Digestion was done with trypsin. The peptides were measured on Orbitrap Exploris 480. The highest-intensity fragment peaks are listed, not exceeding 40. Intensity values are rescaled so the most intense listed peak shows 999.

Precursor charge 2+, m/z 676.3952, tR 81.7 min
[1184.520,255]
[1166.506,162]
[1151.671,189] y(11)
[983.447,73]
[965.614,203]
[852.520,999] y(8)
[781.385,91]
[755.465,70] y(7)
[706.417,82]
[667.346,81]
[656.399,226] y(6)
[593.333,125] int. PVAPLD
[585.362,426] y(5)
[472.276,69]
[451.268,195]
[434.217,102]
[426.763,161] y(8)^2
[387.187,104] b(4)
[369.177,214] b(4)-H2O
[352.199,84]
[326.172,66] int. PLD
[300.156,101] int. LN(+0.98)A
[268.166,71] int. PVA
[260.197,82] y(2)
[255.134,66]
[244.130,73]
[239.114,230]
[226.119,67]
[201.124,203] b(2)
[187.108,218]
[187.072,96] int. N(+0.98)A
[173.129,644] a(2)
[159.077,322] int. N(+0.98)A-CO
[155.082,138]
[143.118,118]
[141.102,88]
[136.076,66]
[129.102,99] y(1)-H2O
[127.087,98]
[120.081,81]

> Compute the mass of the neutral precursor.
The calculation (m/z − 1.00728) × 2 returns 1350.776 Da.

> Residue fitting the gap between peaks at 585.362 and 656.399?
The gap equals 71.037 and corresponds to alanine (A), which has a residue mass of 71.037.

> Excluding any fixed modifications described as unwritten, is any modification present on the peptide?
Yes (deamidation on N3).

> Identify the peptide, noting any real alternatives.
SLN(+0.98)ALPVAPLDIK (98%)